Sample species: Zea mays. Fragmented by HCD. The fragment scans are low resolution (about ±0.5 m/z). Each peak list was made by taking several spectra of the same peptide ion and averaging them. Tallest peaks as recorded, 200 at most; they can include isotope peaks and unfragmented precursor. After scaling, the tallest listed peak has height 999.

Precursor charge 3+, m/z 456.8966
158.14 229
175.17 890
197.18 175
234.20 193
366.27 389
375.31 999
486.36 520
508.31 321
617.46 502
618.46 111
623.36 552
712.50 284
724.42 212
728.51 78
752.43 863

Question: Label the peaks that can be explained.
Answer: 158.14 y1-NH3, 175.17 y1, 234.20 b2-NH3, 366.27 b3, 375.31 y3, 486.36 y4-H2O, 508.31 b5, 617.46 y5, 618.46 y5 isotope, 623.36 b6, 724.42 a7, 728.51 y6-H2O, 752.43 b7

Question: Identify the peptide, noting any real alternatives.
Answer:
1) LHDAADEIESLR	near certain

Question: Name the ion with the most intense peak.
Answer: The peak at m/z 375.31 is assigned to y3, which represents the last 3 residues (SLR), charge 1+.

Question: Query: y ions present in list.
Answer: y1, y3 and y5.

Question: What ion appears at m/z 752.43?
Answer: m/z: 752.43 | Ion: b7 | Description: the first 7 residues (LHDAADE), charge 1+